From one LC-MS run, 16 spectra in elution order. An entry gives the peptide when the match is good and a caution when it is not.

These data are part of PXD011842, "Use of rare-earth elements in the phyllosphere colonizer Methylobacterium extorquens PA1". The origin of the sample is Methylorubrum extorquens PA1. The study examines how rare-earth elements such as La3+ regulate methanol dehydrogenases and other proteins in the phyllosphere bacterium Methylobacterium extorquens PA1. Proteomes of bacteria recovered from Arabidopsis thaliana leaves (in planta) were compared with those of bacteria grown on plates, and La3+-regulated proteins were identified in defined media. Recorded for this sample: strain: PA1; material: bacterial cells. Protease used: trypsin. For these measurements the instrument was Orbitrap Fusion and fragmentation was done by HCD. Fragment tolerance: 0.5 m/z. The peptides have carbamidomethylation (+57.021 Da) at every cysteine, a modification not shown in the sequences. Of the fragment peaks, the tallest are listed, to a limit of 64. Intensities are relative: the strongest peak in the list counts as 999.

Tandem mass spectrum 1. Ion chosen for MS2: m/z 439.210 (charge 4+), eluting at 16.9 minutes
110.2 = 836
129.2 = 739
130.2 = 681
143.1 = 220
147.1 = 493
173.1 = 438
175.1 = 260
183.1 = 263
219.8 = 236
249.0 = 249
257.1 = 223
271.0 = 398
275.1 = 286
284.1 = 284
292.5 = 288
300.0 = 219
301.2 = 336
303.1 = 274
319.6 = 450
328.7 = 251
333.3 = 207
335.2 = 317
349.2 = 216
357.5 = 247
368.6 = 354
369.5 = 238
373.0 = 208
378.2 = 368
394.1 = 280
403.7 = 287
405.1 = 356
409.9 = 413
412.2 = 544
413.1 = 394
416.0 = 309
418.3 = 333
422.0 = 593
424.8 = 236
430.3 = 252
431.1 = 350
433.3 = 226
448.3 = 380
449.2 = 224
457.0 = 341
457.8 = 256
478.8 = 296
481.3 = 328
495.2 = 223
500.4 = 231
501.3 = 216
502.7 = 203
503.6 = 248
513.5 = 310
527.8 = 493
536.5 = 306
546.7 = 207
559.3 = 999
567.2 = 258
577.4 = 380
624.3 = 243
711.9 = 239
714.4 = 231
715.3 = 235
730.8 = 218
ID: no reliable match

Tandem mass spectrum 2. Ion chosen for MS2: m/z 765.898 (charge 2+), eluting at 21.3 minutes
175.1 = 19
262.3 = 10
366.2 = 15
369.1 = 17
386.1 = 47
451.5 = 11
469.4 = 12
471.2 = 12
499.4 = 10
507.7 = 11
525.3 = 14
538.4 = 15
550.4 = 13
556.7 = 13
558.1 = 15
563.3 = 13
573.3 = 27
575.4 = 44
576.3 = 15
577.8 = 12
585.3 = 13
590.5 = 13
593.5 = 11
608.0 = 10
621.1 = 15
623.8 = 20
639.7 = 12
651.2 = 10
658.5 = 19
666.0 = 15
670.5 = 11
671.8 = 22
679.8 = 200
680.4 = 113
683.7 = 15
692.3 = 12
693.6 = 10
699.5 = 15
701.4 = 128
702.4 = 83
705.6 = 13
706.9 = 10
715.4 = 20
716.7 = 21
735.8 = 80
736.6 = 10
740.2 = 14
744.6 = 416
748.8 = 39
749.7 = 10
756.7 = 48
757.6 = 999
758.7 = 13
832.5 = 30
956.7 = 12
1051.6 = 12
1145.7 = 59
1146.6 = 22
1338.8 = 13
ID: (+43.01)-EGRPSEKETLVSR (80%); something unlisted (20%)
Assigned peaks: 386.1 = b3 | 573.3 = y10++ | 575.4 = y5 | 576.3 = y5 isotope | 679.8 = y12++ | 832.5 = y7 | 1145.7 = y10 | 1146.6 = y10 isotope

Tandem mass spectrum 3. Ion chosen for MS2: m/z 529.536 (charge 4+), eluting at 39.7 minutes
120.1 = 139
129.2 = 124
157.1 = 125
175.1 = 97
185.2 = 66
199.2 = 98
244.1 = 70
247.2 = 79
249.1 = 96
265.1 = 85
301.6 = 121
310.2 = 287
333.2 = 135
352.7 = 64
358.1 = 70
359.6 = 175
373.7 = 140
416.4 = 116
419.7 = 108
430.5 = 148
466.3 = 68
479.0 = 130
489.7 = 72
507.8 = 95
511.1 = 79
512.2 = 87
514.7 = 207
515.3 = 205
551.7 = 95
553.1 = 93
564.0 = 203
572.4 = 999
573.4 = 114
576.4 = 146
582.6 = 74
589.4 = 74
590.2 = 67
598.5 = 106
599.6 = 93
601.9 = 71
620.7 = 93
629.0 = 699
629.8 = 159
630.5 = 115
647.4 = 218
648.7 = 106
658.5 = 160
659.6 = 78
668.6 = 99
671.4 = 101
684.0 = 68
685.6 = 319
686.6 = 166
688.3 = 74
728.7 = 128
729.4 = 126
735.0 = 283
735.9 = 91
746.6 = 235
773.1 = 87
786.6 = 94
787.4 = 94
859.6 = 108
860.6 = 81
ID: FDKNAAVLIN(+0.98)NQKEPVGTR (45%); FDKNAAVLINN(+0.98)QKEPVGTR (40%); FDKNAAVLINNQ(+0.98)KEPVGTR (10%)
Assigned peaks (first sequence): 175.1 = y1 | 333.2 = y3 | 430.5 = b8++ | 572.4 = y10++ | 576.4 = b5 | 629.0 = y11++ | 647.4 = b6 | 658.5 = y6 | 659.6 = y6 isotope | 685.6 = y12++ | 735.0 = y13++ | 746.6 = b7 | 786.6 = y7 | 859.6 = b8

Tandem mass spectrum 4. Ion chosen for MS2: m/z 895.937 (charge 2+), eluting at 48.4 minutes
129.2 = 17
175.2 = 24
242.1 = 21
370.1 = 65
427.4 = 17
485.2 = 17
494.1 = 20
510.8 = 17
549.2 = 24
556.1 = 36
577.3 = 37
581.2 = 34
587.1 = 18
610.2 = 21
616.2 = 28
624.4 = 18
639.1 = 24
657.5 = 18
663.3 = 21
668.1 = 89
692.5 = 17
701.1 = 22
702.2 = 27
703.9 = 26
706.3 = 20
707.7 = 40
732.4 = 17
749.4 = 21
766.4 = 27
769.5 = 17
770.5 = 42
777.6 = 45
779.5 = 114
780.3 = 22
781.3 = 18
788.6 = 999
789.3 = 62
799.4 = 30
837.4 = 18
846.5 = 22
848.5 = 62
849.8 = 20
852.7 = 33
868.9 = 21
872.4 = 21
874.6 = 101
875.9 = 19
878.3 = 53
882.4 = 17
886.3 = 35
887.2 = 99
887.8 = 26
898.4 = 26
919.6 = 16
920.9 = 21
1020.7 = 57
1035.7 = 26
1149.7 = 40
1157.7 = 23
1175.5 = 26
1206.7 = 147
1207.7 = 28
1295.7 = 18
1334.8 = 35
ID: (+43.01)-GDPGSKGETAATVSAPFR (85%); something unlisted (15%)
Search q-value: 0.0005
Assigned peaks: 175.2 = y1 | 370.1 = b4 | 577.3 = y5 | 668.1 = y13++ | 777.6 = y7 | 779.5 = y16-H2O++ | 788.6 = y16++ | 848.5 = y8 | 872.4 = b9 | 887.2 = p-H2O++ | 1020.7 = y10 | 1149.7 = y11 | 1206.7 = y12 | 1207.7 = y12 isotope | 1334.8 = y13

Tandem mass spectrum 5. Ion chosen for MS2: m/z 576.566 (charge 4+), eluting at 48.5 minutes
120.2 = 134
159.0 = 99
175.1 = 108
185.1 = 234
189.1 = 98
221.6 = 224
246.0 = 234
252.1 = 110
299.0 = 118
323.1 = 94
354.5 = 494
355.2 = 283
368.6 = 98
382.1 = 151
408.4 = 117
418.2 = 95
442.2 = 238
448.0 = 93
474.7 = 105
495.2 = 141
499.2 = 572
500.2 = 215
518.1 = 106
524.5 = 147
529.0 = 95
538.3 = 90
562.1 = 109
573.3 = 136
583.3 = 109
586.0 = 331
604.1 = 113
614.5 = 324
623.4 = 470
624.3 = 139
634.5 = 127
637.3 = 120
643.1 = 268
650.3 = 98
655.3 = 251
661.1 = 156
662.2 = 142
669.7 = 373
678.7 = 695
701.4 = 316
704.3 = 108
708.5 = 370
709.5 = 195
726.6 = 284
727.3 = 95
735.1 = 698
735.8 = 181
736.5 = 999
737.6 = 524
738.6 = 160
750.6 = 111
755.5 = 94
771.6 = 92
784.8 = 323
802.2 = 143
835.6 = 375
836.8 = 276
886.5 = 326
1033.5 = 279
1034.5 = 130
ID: VVRPGGGIVLANHFGQSN(+0.98)GPVAR (98%)
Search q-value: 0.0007
Assigned peaks: 120.2 = immonium F | 175.1 = y1 | 355.2 = b3 | 442.2 = y4 | 499.2 = y5 | 500.2 = y5 isotope | 586.0 = y11++ | 614.5 = y6 | 623.4 = b7 | 624.3 = b7 isotope | 643.1 = y12++ | 678.7 = y13++ | 701.4 = y7 | 708.5 = a8 | 735.1 = y14++ | 735.8 = y22+++ | 736.5 = b8 | 737.6 = b8 isotope | 784.8 = y15++ | 802.2 = b16++ | 835.6 = b9 | 886.5 = y9 | 1033.5 = y10 | 1034.5 = y10 isotope

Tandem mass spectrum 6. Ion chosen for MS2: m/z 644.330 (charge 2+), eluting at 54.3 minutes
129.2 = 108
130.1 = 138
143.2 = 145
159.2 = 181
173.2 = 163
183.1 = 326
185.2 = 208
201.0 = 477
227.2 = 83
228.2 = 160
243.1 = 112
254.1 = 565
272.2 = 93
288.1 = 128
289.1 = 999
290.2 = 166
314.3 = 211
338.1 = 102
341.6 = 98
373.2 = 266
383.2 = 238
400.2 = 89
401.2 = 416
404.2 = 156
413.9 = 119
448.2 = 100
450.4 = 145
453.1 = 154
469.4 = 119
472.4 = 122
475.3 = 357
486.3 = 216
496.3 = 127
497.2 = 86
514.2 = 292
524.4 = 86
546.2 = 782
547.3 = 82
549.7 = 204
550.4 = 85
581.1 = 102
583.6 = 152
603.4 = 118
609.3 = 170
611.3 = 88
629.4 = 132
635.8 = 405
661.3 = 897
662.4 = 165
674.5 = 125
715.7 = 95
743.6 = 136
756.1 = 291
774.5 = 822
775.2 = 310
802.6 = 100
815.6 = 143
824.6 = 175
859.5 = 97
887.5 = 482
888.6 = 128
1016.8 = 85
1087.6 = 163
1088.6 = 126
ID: LSAELLDAAN(+0.98)NR (80%); LSAELLDAANN(+0.98)R (20%)
Assigned peaks (first sequence): 173.2 = a2 | 183.1 = b2-H2O | 201.0 = b2 | 254.1 = b3-H2O | 272.2 = b3 | 289.1 = y2 | 373.2 = a4 | 383.2 = b4-H2O | 401.2 = b4 | 404.2 = y3 | 475.3 = y4 | 486.3 = a5 | 496.3 = b5-H2O | 514.2 = b5 | 546.2 = y5 | 547.3 = y5 isotope | 609.3 = b6-H2O | 661.3 = y6 | 662.4 = y6 isotope | 774.5 = y7 | 887.5 = y8 | 888.6 = y8 isotope | 1087.6 = y10 | 1088.6 = y10 isotope

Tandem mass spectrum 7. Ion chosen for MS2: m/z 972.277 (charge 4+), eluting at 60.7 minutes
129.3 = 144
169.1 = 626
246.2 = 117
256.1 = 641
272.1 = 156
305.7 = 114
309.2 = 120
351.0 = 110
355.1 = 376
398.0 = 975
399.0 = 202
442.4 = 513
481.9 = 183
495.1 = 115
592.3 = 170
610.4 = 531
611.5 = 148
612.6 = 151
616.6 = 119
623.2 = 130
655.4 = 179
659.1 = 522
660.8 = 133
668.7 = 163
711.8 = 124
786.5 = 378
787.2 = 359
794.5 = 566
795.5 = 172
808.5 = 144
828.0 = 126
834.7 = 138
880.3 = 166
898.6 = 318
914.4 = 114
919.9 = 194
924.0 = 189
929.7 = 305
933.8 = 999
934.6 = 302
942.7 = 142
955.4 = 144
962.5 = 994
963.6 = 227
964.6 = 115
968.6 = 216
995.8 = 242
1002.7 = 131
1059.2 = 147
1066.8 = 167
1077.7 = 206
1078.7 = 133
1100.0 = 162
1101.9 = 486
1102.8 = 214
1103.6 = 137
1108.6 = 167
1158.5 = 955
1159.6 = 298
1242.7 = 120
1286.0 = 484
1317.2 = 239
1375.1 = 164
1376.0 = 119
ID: no confident match

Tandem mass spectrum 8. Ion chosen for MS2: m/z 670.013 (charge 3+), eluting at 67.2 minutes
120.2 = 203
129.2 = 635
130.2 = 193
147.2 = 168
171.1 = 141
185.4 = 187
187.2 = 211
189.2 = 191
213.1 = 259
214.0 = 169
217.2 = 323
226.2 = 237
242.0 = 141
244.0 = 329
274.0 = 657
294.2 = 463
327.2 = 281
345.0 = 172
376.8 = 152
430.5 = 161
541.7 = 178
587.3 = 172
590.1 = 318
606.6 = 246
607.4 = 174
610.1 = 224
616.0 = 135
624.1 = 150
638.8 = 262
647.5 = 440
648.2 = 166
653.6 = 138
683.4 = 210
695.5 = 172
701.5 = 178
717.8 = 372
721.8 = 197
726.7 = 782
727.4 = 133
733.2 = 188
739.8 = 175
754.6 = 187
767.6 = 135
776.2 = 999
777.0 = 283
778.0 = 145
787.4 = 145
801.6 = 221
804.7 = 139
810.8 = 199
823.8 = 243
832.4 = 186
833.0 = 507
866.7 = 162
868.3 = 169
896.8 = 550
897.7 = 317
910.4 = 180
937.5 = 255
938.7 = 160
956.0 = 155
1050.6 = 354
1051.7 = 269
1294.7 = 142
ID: TDGALVSANKLDDTVN(+0.98)VFK (70%); TDGALVSAN(+0.98)KLDDTVNVFK (25%)
Assigned peaks (first sequence): 120.2 = immonium F | 129.2 = y1-H2O | 147.2 = y1 | 189.2 = a2 | 217.2 = b2 | 274.0 = b3 | 294.2 = y2 | 327.2 = b4-H2O | 345.0 = b4 | 590.1 = y10++ | 647.5 = y11++ | 701.5 = b14++ | 726.7 = y13++ | 776.2 = y14++ | 832.4 = y15++ | 868.3 = y16++ | 896.8 = y17++

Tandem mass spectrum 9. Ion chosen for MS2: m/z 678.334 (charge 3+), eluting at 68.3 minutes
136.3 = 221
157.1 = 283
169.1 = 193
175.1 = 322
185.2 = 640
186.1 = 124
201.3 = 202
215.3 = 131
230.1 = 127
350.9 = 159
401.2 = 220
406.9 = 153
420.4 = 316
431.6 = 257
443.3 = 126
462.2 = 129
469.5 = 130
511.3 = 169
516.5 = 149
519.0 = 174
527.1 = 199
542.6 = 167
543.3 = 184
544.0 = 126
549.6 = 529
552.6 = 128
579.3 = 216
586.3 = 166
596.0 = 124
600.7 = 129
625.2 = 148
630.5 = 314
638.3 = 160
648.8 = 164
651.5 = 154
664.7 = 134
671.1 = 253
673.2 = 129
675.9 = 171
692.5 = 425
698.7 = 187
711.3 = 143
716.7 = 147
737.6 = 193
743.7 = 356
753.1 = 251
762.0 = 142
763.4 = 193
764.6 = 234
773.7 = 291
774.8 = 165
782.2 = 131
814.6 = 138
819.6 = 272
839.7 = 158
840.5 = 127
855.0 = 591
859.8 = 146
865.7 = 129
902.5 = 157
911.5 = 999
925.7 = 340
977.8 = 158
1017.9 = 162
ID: (+43.01)-VHAIDIAVDCGPQVNPER (85%); something unlisted (15%)
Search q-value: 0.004
Assigned peaks: 157.1 = y1-H2O | 175.1 = y1 | 201.3 = y3++ | 401.2 = y3 | 420.4 = y7++ | 579.3 = b5 | 586.3 = y10++ | 692.5 = b6 | 763.4 = b7 | 865.7 = b16++

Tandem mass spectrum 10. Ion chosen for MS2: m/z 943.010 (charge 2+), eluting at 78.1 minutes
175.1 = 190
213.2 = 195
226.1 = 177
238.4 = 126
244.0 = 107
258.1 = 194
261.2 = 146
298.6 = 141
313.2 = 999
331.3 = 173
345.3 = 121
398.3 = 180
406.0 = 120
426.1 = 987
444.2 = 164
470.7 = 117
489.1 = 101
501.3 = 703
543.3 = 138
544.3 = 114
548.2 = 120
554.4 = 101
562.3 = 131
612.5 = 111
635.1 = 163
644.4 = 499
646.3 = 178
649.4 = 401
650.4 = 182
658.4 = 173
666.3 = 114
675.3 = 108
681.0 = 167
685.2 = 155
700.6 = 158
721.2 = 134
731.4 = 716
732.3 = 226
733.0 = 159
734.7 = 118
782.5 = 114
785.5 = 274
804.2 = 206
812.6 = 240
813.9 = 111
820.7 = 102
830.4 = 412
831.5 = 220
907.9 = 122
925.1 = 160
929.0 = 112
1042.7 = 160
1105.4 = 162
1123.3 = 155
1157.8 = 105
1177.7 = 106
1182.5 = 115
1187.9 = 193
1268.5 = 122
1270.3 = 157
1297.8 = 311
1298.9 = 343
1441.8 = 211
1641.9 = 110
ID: (+43.01)-TVSIGSPGTVLVSGGQQVR (90%)
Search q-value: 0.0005
Assigned peaks: 175.1 = y1 | 226.1 = b2-H2O | 244.0 = b2 | 313.2 = b3-H2O | 331.3 = b3 | 426.1 = b4-H2O | 444.2 = b4 | 501.3 = b5 | 644.4 = y6 | 649.4 = y13++ | 685.2 = b7 | 731.4 = y7 | 732.3 = y7 isotope | 812.6 = y17-H2O++ or y8-H2O | 830.4 = y8 | 831.5 = y8 isotope | 1042.7 = y10 | 1297.8 = y13 | 1298.9 = b14 | 1441.8 = y15 | 1641.9 = y17

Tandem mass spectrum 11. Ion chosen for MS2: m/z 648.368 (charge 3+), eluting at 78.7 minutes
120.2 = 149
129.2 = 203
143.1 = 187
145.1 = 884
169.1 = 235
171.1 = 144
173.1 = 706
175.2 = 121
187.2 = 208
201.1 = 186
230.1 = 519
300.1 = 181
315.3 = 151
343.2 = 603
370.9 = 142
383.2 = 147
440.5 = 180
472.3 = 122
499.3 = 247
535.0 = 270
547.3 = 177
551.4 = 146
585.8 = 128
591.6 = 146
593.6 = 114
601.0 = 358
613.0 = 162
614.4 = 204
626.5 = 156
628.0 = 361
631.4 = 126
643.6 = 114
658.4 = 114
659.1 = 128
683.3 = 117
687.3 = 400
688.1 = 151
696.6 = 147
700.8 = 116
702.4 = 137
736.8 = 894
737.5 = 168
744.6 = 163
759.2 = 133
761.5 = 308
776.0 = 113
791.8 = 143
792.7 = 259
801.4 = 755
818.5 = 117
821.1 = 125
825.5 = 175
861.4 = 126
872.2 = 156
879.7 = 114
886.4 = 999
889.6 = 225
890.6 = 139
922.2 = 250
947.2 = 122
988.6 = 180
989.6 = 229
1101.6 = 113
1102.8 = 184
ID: TAGLEVGDVIVKFN(+0.98)GVPVK (98%)
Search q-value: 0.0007
Assigned peaks: 120.2 = immonium F | 145.1 = a2 | 173.1 = b2 | 230.1 = b3 | 343.2 = y3 or b4 | 472.3 = b5 | 499.3 = y5 | 551.4 = y10++ | 601.0 = y11++ | 614.4 = y6 | 658.4 = y12++ | 687.3 = y13++ | 736.8 = y14++ | 761.5 = y7 | 801.4 = y15++ or b16++ | 886.4 = y17++ | 889.6 = y8 | 890.6 = y8 isotope | 988.6 = y9 | 1101.6 = y10

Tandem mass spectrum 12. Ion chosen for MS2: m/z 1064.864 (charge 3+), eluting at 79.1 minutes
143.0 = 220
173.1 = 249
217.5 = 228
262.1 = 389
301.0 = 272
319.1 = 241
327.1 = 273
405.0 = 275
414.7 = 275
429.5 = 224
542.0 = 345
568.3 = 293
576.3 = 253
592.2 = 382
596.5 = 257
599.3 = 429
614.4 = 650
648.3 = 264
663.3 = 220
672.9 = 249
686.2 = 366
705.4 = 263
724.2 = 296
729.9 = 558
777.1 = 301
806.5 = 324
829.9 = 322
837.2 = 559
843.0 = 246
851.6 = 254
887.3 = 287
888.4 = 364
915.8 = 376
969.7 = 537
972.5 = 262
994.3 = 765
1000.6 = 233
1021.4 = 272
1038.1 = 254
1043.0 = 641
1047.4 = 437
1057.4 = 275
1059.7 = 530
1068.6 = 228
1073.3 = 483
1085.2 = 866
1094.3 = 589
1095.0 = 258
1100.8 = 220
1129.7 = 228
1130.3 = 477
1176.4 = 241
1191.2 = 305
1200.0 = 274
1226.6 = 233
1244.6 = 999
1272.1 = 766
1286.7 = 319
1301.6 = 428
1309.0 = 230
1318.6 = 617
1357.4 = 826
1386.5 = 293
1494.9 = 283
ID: IRNPNTGEFESVVSRDGQSLAASALIGCTAA at M+1 (45%); IRNPN(+0.98)TGEFESVVSRDGQSLAASALIGCTAA (15%); IRN(+0.98)PNTGEFESVVSRDGQSLAASALIGCTAA (10%); IRNPNTGEFESVVSRDGQ(+0.98)SLAASALIGCTAA (5%); something unlisted (25%)
Assigned peaks (first sequence): 143.0 = y2-H2O | 262.1 = y3 | 592.2 = y6 | 663.3 = b18+++ | 672.9 = b12++ | 705.4 = y7 | 729.9 = b20+++ | 777.1 = b22+++ | 806.5 = b23+++ | 829.9 = b24+++ | 994.3 = b18++ | 1085.2 = b20-H2O++ | 1094.3 = b20++ | 1129.7 = b21++ | 1200.0 = b23-NH3++ or b23-H2O++ | 1244.6 = b24++ | 1357.4 = b26++

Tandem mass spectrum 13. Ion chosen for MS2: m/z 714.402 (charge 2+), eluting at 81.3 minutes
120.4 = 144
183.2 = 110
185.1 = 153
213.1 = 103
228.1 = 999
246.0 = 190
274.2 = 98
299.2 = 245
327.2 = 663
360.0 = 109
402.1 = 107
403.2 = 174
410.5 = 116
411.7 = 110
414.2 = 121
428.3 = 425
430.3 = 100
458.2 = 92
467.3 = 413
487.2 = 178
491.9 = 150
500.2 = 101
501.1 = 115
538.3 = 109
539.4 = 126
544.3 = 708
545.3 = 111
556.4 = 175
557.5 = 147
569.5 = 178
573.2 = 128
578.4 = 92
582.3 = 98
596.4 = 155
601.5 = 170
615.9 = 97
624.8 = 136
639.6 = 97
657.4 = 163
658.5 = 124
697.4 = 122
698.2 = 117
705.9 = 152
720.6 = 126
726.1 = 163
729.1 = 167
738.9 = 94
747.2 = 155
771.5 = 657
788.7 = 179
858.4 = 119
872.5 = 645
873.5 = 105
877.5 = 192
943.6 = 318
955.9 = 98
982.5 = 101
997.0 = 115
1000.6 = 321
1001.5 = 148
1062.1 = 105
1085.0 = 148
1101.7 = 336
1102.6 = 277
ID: (+43.01)-ALVTGATGGLGGAIAR (90%)
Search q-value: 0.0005
Assigned peaks: 228.1 = b2 | 246.0 = y2 | 299.2 = a3 | 327.2 = b3 | 428.3 = b4 | 430.3 = y4 | 467.3 = b5-H2O | 487.2 = y5 | 501.1 = y12++ | 538.3 = b6-H2O | 544.3 = y6 | 545.3 = y6 isotope | 556.4 = b6 | 657.4 = b7 or y7 | 771.5 = y9 | 872.5 = y10 | 873.5 = y10 isotope | 943.6 = y11 | 982.5 = y12-H2O | 1000.6 = y12 | 1001.5 = y12 isotope | 1101.7 = y13 | 1102.6 = y13 isotope

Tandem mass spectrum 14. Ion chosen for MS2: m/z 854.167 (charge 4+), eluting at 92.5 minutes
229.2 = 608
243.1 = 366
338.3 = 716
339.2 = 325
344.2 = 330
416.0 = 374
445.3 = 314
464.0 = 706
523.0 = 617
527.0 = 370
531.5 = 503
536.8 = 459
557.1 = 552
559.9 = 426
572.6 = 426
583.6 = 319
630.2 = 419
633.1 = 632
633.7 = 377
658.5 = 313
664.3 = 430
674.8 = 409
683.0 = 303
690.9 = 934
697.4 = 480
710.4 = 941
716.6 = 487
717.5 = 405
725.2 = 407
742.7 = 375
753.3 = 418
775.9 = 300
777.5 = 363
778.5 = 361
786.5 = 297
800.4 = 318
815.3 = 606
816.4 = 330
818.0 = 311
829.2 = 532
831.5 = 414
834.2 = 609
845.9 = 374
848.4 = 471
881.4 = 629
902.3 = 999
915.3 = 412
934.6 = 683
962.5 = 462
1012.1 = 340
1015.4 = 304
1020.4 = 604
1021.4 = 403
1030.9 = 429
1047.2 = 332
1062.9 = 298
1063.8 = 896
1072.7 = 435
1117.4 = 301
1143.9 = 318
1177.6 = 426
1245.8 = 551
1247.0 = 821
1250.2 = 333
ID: TPN(+0.98)GENPLVHGATPILGVDVWEHSYYIDYR (30%); TPNGEN(+0.98)PLVHGATPILGVDVWEHSYYIDYR (5%); something unlisted (65%)
Assigned peaks (first sequence): 338.3 = y2 | 1015.4 = y26+++ | 1062.9 = y17++ | 1117.4 = b11 | 1177.6 = y20++

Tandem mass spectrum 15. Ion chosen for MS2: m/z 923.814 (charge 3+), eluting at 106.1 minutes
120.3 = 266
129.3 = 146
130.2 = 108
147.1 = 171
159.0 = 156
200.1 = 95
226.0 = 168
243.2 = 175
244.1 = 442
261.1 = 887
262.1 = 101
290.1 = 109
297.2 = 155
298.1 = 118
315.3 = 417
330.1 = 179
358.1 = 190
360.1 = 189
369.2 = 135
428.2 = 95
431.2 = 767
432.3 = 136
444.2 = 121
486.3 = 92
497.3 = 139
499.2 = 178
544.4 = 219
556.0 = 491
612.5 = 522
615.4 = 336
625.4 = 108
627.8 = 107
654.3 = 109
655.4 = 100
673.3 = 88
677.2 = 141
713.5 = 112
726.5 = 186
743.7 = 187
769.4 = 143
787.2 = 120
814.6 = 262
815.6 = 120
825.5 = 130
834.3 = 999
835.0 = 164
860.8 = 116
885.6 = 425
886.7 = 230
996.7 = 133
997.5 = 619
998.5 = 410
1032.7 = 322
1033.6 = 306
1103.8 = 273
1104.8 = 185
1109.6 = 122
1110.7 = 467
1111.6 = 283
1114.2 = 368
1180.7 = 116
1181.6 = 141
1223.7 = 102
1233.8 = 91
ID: (+43.01)-AGWKPADLDLIEANEAFAAQALAVNK (85%); something unlisted (15%)
Assigned peaks: 120.3 = immonium F | 147.1 = y1 | 159.0 = immonium W | 243.2 = y2-H2O | 244.1 = b4++ or y2-NH3 | 261.1 = y2 | 330.1 = a3 | 358.1 = b3 | 360.1 = y3 | 431.2 = y4 | 432.3 = y4 isotope | 486.3 = b4 | 499.2 = b9++ | 544.4 = y5 | 556.0 = b10++ | 612.5 = b11++ | 615.4 = y6 | 654.3 = b6 | 677.2 = b12++ | 726.5 = y7-NH3 | 743.7 = y7 | 769.4 = b7 or b14++ | 814.6 = y8 | 815.6 = y8 isotope | 834.3 = b15++ | 885.6 = y9 | 886.7 = y9 isotope | 997.5 = b9 | 998.5 = b9 isotope | 1032.7 = y10 | 1103.8 = y11 | 1104.8 = y11 isotope | 1110.7 = b10 | 1111.6 = b10 isotope | 1223.7 = b11

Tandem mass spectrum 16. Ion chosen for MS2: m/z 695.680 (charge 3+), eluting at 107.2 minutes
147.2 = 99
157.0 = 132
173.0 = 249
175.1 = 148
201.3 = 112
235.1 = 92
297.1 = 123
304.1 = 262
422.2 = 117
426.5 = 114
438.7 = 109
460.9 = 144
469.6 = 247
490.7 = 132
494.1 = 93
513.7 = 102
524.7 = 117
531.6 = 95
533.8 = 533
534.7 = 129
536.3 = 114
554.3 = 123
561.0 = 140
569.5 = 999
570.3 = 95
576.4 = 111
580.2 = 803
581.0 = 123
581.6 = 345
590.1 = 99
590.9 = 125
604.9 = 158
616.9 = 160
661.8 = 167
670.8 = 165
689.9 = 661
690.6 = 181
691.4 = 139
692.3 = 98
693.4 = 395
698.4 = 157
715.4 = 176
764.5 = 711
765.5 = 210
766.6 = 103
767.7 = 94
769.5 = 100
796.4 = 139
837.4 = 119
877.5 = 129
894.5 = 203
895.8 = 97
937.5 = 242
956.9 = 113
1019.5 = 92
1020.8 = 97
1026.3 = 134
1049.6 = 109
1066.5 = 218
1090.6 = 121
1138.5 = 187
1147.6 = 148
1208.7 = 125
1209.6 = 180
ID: (+43.01)-EAGLTHDGLEAALALFEER (75%); something unlisted (25%)
Assigned peaks: 157.0 = y1-H2O | 173.0 = b1 | 175.1 = y1 | 304.1 = y2 | 469.6 = b9++ | 524.7 = b10-H2O++ or y14+++ | 533.8 = b10++ | 569.5 = b11++ | 580.2 = y4 | 604.9 = b12++ | 689.9 = p-H2O+++ | 693.4 = y5 | 764.5 = y6 | 765.5 = y6 isotope | 796.4 = a8 | 877.5 = y7 | 937.5 = b9 | 956.9 = y18++ | 1019.5 = y9 | 1066.5 = b10 | 1208.7 = b12